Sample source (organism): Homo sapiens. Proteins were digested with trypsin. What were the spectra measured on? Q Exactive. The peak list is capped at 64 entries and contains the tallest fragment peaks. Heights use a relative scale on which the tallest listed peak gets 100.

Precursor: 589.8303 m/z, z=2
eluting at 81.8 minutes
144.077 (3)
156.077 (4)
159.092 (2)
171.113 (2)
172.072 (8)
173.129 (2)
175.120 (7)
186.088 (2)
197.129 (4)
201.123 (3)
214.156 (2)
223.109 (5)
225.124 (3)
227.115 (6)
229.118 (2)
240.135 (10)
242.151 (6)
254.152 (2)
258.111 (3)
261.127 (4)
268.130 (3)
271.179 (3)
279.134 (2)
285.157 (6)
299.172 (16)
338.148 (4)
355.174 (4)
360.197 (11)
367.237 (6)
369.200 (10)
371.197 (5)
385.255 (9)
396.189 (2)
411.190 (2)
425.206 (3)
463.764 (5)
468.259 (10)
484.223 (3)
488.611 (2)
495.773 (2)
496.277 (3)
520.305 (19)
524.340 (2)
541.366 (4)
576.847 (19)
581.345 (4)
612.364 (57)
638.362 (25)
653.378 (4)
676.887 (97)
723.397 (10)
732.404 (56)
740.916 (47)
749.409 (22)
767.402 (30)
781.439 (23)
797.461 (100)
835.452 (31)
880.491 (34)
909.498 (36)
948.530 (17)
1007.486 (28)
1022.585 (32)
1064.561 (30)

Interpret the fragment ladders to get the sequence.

Precursor neutral mass is 1177.646 Da (m/z 589.8303, charge state 2+).

The y ladder begins at 19.018 (water plus a proton) and is read from the C-terminus:
y1 156.077: +137.059 = H
y2 227.115: +71.038 = A
y3 355.174: +128.059 = Q
y4 468.259: +113.085 = L/I
y5 581.345: +113.086 = L/I
y6 638.362: +57.017 = G
y7 767.402: +129.040 = E
y8 880.491: +113.089 = L/I
Difference between MH+ and the last y ion: 298.16 = unidentified residues

From a start of one proton (1.007), the b ions read from the N-terminal end:
b2 171.113: +170.106 = possibly A + V, or G + L/I (order not shown)
b3 299.172: +128.059 = Q

Combined: <gap 170.106>QLEGLLQAH. These steps give only the mass of each gap. L stands for leucine or isoleucine, which have the same mass.

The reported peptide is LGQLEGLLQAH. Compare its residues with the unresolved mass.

LG accounts for the 170.106 gap (calc. 170.106).
Total: 1177.646 Da calculated, 1177.646 Da from the precursor.

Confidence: 0.99
Labelled peaks: 880.491 y8 | 767.402 y7 | 638.362 y6 | 299.172 b3 | 468.259 y4 | 227.115 y2 | 156.077 y1 | 338.148 y3-NH3 | 581.345 y5 | 355.174 y3 | 496.277 y9-H2O++ isotope | 271.179 a3 | 495.773 y9-H2O++ | 171.113 b2